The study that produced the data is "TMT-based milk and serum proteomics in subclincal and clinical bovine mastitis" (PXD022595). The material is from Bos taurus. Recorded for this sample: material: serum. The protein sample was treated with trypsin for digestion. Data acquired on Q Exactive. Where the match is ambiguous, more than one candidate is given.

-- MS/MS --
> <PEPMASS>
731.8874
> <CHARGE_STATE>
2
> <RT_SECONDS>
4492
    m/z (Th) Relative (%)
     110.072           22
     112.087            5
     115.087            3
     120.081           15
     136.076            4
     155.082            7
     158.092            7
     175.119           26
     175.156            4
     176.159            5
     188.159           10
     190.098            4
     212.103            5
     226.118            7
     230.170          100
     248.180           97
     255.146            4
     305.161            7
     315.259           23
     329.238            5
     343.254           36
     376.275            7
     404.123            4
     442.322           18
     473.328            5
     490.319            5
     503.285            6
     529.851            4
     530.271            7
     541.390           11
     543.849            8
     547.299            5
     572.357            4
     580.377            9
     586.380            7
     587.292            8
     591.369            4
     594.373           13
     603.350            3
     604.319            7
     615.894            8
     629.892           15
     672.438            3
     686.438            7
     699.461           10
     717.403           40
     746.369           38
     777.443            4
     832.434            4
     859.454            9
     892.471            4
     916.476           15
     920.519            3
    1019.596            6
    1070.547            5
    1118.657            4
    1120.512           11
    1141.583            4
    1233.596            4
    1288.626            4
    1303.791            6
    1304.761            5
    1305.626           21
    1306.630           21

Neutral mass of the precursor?
Subtract 1.00728 from the m/z and multiply the result by 2: 1461.760 Da.

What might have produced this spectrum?
[+229.1629]-LC[+57.0215]QDLGPGAFR
Assignment confidence: confident, 99%

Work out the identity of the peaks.
m/z 175.119: y1
m/z 547.299: y5
m/z 604.319: y6
m/z 717.403: y7
m/z 832.434: y8
m/z 1120.512: y10
m/z 343.254: b1
m/z 503.285: b2
m/z 746.369: b4
m/z 859.454: b5
m/z 916.476: b6
m/z 1070.547: b8
m/z 1141.583: b9
m/z 158.092: y1-NH3
m/z 305.161: y2-NH3
m/z 530.271: y5-NH3
m/z 587.292: y6-NH3
m/z 315.259: a1
m/z 603.350: a3
m/z 212.103: internal-GPG
m/z 226.118: internal-PGA
m/z 404.123: internal-C[+57.0215]QD
m/z 112.087: imm. R-NH3
m/z 120.081: imm. F
m/z 230.170: tag ion

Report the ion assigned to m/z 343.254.
The peak at m/z 343.254 comes from b1, that is, the first residue (L), charge 1+.

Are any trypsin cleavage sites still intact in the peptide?
There are none.

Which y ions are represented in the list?
y1, y5, y6, y7, y8 and y10.